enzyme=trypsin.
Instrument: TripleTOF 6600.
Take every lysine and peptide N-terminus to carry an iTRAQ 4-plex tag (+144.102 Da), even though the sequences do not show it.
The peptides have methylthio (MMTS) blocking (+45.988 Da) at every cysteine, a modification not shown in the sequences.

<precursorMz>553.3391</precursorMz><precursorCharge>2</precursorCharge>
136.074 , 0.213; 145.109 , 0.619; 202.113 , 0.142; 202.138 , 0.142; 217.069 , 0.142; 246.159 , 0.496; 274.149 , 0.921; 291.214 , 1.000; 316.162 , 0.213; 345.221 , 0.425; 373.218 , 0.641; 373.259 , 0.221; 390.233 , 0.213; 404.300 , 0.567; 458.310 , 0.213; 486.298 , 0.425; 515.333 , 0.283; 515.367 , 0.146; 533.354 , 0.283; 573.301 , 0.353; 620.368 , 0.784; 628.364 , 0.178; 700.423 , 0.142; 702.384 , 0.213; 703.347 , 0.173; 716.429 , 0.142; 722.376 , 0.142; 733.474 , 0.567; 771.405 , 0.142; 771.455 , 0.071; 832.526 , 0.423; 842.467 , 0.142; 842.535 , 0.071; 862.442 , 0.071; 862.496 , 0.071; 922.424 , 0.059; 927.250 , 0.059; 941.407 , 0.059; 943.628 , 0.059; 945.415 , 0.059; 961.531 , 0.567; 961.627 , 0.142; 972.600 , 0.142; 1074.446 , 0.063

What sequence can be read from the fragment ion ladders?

For precursor m/z 553.3391 and charge 2+: neutral mass 1104.664 Da.

y ions, from the C-terminus, starting at water plus a proton (19.018):
y1 291.214: +272.196 = K(+144.10)
y2 404.300: +113.086 = L/I
y4 620.368: +216.068 = perhaps D + T, or E + S (order unknown)
y6 832.526: +212.158 = perhaps L/I + V (order unknown)
What remains between the final y ion and the whole peptide (MH+)? 273.14 = E with the terminal +144.10

b ladder (N-terminus first), start = proton (1.007):
b1 274.149: +273.142 = E with the terminal +144.10
b2 373.218: +99.069 = V
b3 486.298: +113.080 = L/I
b5 702.384: +216.086 = perhaps D + T, or E + S (order unknown)
From the last b ion up to MH+ less water: 385.28 = perhaps K(+144.10) + L/I (order unknown)

The steps fix EVL(216.086 Da)LK, where a mass stands for residues that they leave open. I and L are not distinguished.

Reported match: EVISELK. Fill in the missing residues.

216.086 = SE (calculated 216.075)
Its calculated mass is 1104.663 Da, and the precursor gives 1104.664.

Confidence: good
Fragment matches:
- 145.109: intact tag
- 246.159: a1
- 274.149: b1
- 291.214: y1
- 345.221: a2
- 373.218: b2
- 404.300: y2
- 458.310: a3
- 486.298: b3
- 515.333: y3-H2O
- 620.368: y4
- 702.384: b5
- 716.429: y5-NH3
- 832.526: y6